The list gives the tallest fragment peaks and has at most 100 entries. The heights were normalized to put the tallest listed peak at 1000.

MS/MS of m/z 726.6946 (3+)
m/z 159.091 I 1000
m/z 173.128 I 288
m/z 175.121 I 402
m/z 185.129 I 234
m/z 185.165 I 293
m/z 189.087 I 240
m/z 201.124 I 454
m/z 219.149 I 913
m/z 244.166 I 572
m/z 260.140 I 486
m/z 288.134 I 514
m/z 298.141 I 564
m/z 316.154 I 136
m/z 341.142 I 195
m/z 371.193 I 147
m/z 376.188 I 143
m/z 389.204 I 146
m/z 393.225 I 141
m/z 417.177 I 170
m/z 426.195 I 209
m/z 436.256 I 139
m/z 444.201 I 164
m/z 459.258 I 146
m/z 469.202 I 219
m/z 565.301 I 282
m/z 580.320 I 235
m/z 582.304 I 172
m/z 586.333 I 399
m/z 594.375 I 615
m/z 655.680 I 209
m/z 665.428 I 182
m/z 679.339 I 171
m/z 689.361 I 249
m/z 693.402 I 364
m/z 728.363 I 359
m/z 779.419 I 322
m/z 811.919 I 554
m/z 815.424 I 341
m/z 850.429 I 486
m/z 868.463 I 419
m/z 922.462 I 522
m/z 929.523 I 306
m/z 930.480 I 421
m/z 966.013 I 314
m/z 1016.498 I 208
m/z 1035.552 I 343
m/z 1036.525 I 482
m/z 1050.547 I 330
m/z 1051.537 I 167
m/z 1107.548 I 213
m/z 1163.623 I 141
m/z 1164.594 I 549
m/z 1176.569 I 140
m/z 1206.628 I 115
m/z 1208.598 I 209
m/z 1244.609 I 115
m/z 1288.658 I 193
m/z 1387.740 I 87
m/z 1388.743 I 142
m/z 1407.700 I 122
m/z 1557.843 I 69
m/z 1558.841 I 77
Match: STLSPDQQLTAWSYDQLPK (90%)
Molecular formula: C97H148N24O33 | Error: -1.0 ppm | Matched intensity: 16% | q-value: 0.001 | Protein: Phosphatidylinositol 3,4,5-trisphosphate 5-phosphatase 1 (Inpp5d, Q9ES52) | Precursor neutral mass: 2177.062 Da | Residues whose order the peaks leave open: S1-T2, L3-S4, P5-L9, A11-W12, S13-L17, P18-K19
Peak assignments:
W immonium: 159.091
b2: 189.087
y2: 244.166
b4-H2O: 371.193
b4: 389.204
y7: 850.429
y9: 1107.548
y10: 1208.598

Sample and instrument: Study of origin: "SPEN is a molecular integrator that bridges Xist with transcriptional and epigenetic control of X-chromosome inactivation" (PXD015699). Sample species: Mus musculus. Sample conditions: material: nuclear extract; extract: GFP-trap immunoprecipitate. The proteins were cleaved with trypsin. Precursors were fragmented using HCD; instrument: Q Exactive HF-X.